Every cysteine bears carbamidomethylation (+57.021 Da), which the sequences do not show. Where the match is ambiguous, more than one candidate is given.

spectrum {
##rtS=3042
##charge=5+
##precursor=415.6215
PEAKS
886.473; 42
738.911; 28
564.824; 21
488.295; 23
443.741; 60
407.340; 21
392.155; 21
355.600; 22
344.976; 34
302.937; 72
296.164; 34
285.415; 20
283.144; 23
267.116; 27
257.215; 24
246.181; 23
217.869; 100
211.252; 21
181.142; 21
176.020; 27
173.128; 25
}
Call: MYFDKYVLKPATEGKQR
Assignment confidence: low, 60%
Next best: none of these - low, 40%
Ions assigned: 267.116: a(2); 296.164: y(8)+++; 443.741: y(8)++; 488.295: y(4); 886.473: y(8)

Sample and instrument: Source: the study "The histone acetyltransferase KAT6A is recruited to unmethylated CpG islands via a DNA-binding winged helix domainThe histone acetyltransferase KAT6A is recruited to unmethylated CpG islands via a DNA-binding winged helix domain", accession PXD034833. Sample: Homo sapiens. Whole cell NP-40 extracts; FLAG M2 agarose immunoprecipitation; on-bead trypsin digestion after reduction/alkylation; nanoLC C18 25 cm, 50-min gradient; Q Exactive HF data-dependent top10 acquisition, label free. Experimental condition: strain: HEK293; material: cells; extract: FLAG immunoprecipitation. The protease used was trypsin. The measurements used Q Exactive HF as the mass spectrometer and HCD for fragmentation.